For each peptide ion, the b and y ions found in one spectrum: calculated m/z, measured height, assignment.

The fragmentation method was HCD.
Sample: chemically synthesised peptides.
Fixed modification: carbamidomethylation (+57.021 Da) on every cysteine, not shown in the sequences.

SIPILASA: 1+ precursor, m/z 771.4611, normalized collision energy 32
(177.087 29) <y2>;
(201.123 16) <b2>;
(298.176 57) <b3>;
(361.208 18) <y4>;
(411.260 41) <b4>;
(571.345 100) <y6>

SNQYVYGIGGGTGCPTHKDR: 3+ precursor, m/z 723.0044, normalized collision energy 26
(175.119 3) <y1>;
(202.082 10) <b2>;
(290.146 1) <y2>;
(330.141 18) <b3>;
(418.241 2) <y3>;
(493.204 16) <b4>;
(536.254 1) <y9++>;
(564.764 1) <y10++>;
(592.273 10) <b5>;
(593.275 8) <y11++>;
(621.786 33) <y12++>;
(678.328 8) <y13++>;
(706.839 49) <y14++>;
(753.400 4) <y6>;
(755.336 3) <b6>;
(788.370 100) <y15++>;
(837.904 55) <y16++>;
(919.436 47) <y17++>;
(925.441 2) <b8>;
(970.452 2) <y8>;
(983.465 16) <y18++>;
(1242.564 3) <y12>

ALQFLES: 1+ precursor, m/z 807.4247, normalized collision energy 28
(106.050 4) <y1>;
(185.128 16) <b2>;
(235.092 10) <y2>;
(313.187 100) <b3>;
(460.255 97) <b4>;
(495.245 12) <y4>;
(573.340 72) <b5>;
(623.304 14) <y5>;
(702.382 62) <b6>

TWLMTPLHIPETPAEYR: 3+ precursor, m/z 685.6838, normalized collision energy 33
(175.119 5) <y1>;
(288.134 67) <b2>;
(318.161 2) <y5++>;
(338.182 11) <y2>;
(401.218 11) <b3>;
(481.733 4) <y8++>;
(538.262 2) <y4>;
(606.804 5) <y10++>;
(635.315 8) <y5>;
(711.872 14) <y12++>;
(736.362 8) <y6>;
(762.396 9) <y13++>;
(827.917 7) <y14++>;
(865.405 3) <y7>;
(884.459 23) <y15++>;
(962.458 100) <y8>;
(1075.542 16) <y9>;
(1212.601 7) <y10>;
(1325.685 2) <y11>;
(1422.738 3) <y12>

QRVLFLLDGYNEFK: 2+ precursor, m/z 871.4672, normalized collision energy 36
(147.113 50) <y1>;
(285.167 18) <b2>;
(294.181 66) <y2>;
(384.235 9) <b3>;
(423.224 10) <y3>;
(435.782 5) <b7++>;
(493.295 3) <b8++>;
(497.319 17) <b4>;
(537.267 17) <y4>;
(644.388 24) <b5>;
(700.330 2) <y5>;
(724.880 5) <b12++>;
(757.352 17) <y6>;
(757.472 41) <b6>;
(870.556 29) <b7>;
(872.378 11) <y7>;
(985.583 100) <b8>;
(1042.604 50) <b9>;
(1098.547 3) <y9>;
(1205.668 24) <b10>;
(1245.615 3) <y10>;
(1319.711 14) <b11>;
(1448.753 19) <b12>

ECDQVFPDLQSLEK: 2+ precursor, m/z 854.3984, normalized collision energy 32
(147.113 3) <y1>;
(276.155 5) <y2>;
(290.081 12) <b2>;
(389.239 3) <y3>;
(405.107 6) <b3>;
(465.251 3) <y8++>;
(476.271 19) <y4>;
(533.166 11) <b4>;
(538.785 1) <y9++>;
(604.330 9) <y5>;
(632.234 10) <b5>;
(717.414 20) <y6>;
(779.303 2) <b6>;
(832.441 7) <y7>;
(929.494 100) <y8>;
(1076.562 75) <y9>;
(1175.631 16) <y10>;
(1303.689 2) <y11>;
(1418.716 6) <y12>

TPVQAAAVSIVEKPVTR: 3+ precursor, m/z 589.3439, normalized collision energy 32
(175.119 11) <y1>;
(199.108 34) <b2>;
(236.648 3) <y4++>;
(276.167 2) <y2>;
(298.176 22) <b3>;
(300.695 6) <y5++>;
(365.216 4) <y6++>;
(375.235 3) <y3>;
(414.751 15) <y7++>;
(426.235 16) <b4>;
(471.293 7) <y8++>;
(472.288 100) <y4>;
(497.272 10) <b5>;
(514.809 20) <y9++>;
(564.343 14) <y10++>;
(568.309 9) <b6>;
(599.861 17) <y11++>;
(600.383 57) <y5>;
(635.380 30) <y12++>;
(639.346 18) <b7>;
(670.898 53) <y13++>;
(729.425 72) <y6>;
(734.928 54) <y14++>;
(738.414 15) <b8>;
(784.462 25) <y15++>;
(825.446 11) <b9>;
(828.494 71) <y7>;
(832.988 2) <y16++>;
(938.531 2) <b10>;
(941.578 17) <y8>;
(1028.610 53) <y9>;
(1037.599 1) <b11>;
(1127.678 14) <y10>;
(1198.715 9) <y11>;
(1269.753 5) <y12>;
(1340.790 6) <y13>

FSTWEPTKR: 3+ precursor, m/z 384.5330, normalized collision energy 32
(175.119 19) <y1>;
(235.108 4) <b2>;
(251.161 9) <y4++>;
(303.214 4) <y2>;
(404.262 8) <y3>;
(408.722 5) <y6++>;
(459.246 3) <y7++>;
(501.314 100) <y4>;
(502.762 3) <y8++>;
(630.357 34) <y5>;
(816.436 18) <y6>

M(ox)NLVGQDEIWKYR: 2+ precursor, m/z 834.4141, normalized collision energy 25
(262.086 38) <b2>;
(338.182 12) <y2>;
(375.170 75) <b3>;
(466.277 12) <y3>;
(474.238 25) <b4>;
(652.357 12) <y4>;
(703.875 25) <y11++>;
(894.483 12) <y6>;
(1009.510 25) <y7>;
(1194.590 100) <y9>;
(1293.659 50) <y10>

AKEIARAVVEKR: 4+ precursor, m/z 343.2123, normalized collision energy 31
(152.111 3) <y2++>;
(175.119 74) <y1>;
(200.139 10) <b2>;
(216.632 2) <y3++>;
(266.166 12) <y4++>;
(303.214 100) <y2>;
(310.194 3) <y8+++>;
(315.700 2) <y5++>;
(329.182 6) <b3>;
(335.206 10) <b6++>;
(347.889 9) <y9+++>;
(351.219 3) <y6++>;
(370.724 13) <b7++>;
(390.903 6) <y10+++>;
(420.259 18) <b8++>;
(429.269 8) <y7++>;
(432.257 79) <y3>;
(433.602 18) <y11+++>;
(442.266 2) <b4>;
(464.788 90) <y8++>;
(469.793 3) <b9++>;
(521.330 67) <y9++>;
(531.325 50) <y4>;
(585.851 89) <y10++>;
(598.362 2) <b11++>;
(630.393 5) <y5>;
(669.404 2) <b6>;
(701.430 7) <y6>;
(740.441 7) <b7>;
(839.510 4) <b8>

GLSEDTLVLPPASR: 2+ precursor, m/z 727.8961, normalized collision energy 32
(171.113 4) <b2>;
(175.119 5) <y1>;
(258.145 3) <b3>;
(262.151 2) <y2>;
(387.187 3) <b4>;
(430.241 5) <y4>;
(502.214 3) <b5>;
(527.294 100) <y5>;
(603.262 4) <b6>;
(640.378 47) <y6>;
(716.346 4) <b7>;
(739.446 44) <y7>;
(815.415 4) <b8>;
(852.530 17) <y8>;
(953.578 14) <y9>;
(1068.605 11) <y10>;
(1197.647 2) <y11>;
(1284.679 3) <y12>